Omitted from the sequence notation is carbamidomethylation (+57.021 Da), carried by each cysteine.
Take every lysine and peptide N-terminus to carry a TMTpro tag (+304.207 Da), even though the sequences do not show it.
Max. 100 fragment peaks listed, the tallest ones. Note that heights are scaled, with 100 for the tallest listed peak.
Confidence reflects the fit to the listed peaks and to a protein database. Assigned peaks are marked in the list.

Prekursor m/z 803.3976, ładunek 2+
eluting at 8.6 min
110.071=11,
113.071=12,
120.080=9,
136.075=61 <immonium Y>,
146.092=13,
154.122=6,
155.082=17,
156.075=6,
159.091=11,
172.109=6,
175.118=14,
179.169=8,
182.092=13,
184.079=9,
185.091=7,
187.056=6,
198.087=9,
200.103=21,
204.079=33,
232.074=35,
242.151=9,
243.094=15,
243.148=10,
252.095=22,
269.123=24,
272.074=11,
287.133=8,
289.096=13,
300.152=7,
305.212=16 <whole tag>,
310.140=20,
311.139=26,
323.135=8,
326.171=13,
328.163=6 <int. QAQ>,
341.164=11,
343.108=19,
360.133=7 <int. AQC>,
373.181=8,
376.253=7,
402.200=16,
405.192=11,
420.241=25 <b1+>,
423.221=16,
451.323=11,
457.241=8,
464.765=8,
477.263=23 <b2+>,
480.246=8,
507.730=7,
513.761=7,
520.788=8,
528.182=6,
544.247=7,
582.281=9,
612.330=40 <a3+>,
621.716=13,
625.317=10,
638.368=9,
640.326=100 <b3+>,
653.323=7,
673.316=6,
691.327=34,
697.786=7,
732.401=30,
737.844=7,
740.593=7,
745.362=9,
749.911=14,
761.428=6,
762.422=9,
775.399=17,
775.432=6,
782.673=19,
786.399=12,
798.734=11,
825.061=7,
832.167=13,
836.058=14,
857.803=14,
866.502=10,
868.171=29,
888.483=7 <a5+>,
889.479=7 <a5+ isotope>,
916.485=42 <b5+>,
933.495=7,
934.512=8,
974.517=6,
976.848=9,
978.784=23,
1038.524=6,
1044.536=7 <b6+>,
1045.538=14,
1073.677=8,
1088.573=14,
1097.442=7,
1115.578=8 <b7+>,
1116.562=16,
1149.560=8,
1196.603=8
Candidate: DGYYIQAQCAI
Reliability: 95%
Also possible: none in contention
Theoretical neutral mass: 1604.7829 Da; Precursor mass error: -1.4 ppm; Share of listed intensity explained: 25%; Bonds covered: 6 of 10; Specificity: one end was not made by the enzyme

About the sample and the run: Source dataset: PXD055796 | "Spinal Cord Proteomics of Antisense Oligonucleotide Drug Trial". Sample origin: Homo sapiens. The digesting enzyme was trypsin. MS2 spectra: HCD, acquired on Orbitrap Astral.